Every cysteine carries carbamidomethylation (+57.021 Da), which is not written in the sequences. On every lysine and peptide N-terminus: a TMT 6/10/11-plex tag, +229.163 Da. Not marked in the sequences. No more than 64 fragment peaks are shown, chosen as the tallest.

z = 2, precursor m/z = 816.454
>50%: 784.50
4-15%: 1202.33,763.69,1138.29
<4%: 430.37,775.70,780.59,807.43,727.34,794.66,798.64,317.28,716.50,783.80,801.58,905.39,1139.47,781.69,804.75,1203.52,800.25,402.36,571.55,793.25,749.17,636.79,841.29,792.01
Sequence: SLPAELGNM(+15.99)VSLR
Reliability: fairly high, 90%
Modified residues: oxidation on M9 | Chemical formula: C67[13C]4H123N18[15N]O22S | Calculated monoisotopic mass: 1630.8915 Da | Share of listed intensity explained: 11% | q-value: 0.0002 | Residues the ladder does not order: S1-L2, P3-E5, L6-R13
Assignments:
y11	1202.33
b2 +SL	430.37
b5 +PAE	727.34
precursor-18^2+	807.43
y11 iso1	1203.52

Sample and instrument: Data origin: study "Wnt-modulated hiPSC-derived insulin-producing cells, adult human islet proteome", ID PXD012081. Taxon: Homo sapiens. Protein cleavage by trypsin. How were the spectra acquired? On Orbitrap Fusion, using CID. Fragment masses are of low resolution, good to about 0.5 m/z.